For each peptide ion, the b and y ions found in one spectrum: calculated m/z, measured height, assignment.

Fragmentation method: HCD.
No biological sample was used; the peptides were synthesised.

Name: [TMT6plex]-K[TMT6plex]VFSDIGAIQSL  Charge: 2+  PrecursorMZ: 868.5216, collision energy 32
```text
132.102:5 <y1>
219.134:3 <y2>
347.193:6 <y3>
574.858:11 <b6++>
587.428:5 <b1>
603.368:43 <b7++>
638.887:100 <b8++>
695.429:34 <b9++>
759.458:21 <b10++>
802.974:4 <b11++>
833.565:2 <b3>
920.597:1 <b4>
1035.624:8 <b5>
1148.708:3 <b6>
1205.729:4 <b7>
1276.767:10 <b8>
1389.851:4 <b9>
```

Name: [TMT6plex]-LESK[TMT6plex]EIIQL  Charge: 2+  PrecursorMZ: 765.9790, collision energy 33
```text
260.160:7 <y2>
343.254:11 <b1>
373.245:3 <y3>
458.797:4 <b4++>
472.297:12 <b2>
523.318:42 <b5++>
559.329:2 <b3>
579.860:68 <b6++>
636.402:100 <b7++>
700.432:93 <b8++>
972.629:2 <y6>
1045.629:4 <b5>
1059.661:8 <y7>
1158.714:7 <b6>
1188.704:7 <y8>
1271.797:7 <b7>
```

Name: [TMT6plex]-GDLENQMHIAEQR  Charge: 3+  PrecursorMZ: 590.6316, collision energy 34
```text
175.119:19 <y1>
287.192:1 <b1>
303.178:66 <y2>
377.204:48 <y6++>
402.219:32 <b2>
432.220:13 <y3>
442.724:7 <y7++>
503.257:93 <y4>
506.753:2 <y8++>
515.303:55 <b3>
563.775:29 <y9++>
577.777:50 <b8++>
616.341:100 <y5>
634.319:13 <b9++>
644.345:64 <b4>
669.837:10 <b10++>
684.838:2 <y11++>
734.359:12 <b11++>
742.352:1 <y12++>
753.400:76 <y6>
758.388:35 <b5>
798.388:3 <b12++>
884.441:22 <y7>
886.447:49 <b6>
1012.499:3 <y8>
1017.487:36 <b7>
1126.542:3 <y9>
1154.546:1 <b8>
```

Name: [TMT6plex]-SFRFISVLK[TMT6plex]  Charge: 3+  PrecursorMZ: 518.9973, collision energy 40
```text
245.184:2 <y2++>
310.690:50 <b3++>
317.202:17 <b1>
376.276:84 <y1>
384.224:9 <b4++>
440.766:5 <b5++>
464.271:21 <b2>
484.282:21 <b6++>
489.360:100 <y2>
533.816:21 <b7++>
546.361:2 <y7++>
588.428:31 <y3>
590.358:14 <b8++>
619.895:6 <y8++>
675.460:79 <y4>
767.440:3 <b4>
788.544:18 <y5>
880.524:4 <b5>
935.613:16 <y6>
967.556:10 <b6>
1066.625:13 <b7>
1179.709:9 <b8>
```

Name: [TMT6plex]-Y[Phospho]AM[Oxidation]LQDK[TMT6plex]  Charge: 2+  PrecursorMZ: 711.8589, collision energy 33
```text
376.276:100 <y1>
473.200:24 <b1>
491.303:18 <y2>
544.237:14 <b2>
619.361:17 <y3>
691.272:7 <b3>
732.445:16 <y4>
804.356:6 <b4>
932.415:7 <b5>
950.518:5 <y6>
1047.442:27 <b6>
```

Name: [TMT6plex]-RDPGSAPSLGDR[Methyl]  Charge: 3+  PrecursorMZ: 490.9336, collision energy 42
```text
189.135:100 <y1>
193.639:27 <b1++>
251.153:92 <b2++>
299.679:2 <b3++>
304.162:4 <y2>
328.190:13 <b4++>
329.680:25 <y6++>
361.183:28 <y3>
371.706:29 <b5++>
386.271:10 <b1>
407.224:16 <b6++>
455.751:9 <b7++>
474.267:27 <y4>
499.267:25 <b8++>
501.298:19 <b2>
555.809:3 <b9++>
561.299:72 <y5>
584.320:11 <b10++>
641.833:8 <b11++>
655.372:4 <b4>
658.352:76 <y6>
729.389:8 <y7>
742.405:10 <b5>
813.442:7 <b6>
816.421:6 <y8>
873.442:5 <y9>
970.495:23 <y10>
997.526:2 <b8>
```

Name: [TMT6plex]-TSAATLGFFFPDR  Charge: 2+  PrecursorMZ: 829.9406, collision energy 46
```text
175.119:100 <y1>
290.146:3 <y2>
331.218:26 <b1>
387.199:22 <y3>
418.250:31 <b2>
489.287:39 <b3>
534.267:9 <y4>
560.324:38 <b4>
661.372:48 <b5>
681.336:4 <y5>
774.456:16 <b6>
828.404:2 <y6>
831.477:42 <b7>
885.425:5 <y7>
978.546:5 <b8>
998.509:2 <y8>
1099.557:3 <y9>
```

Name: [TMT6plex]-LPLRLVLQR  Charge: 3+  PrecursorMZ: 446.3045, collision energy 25
```text
175.119:43 <y1>
303.178:7 <y2>
343.254:30 <b1>
355.250:44 <b4++>
416.262:27 <y3>
461.326:27 <b6++>
497.830:15 <y8++>
515.330:26 <y4>
517.868:48 <b7++>
553.391:10 <b3>
581.897:100 <b8++>
628.414:41 <y5>
```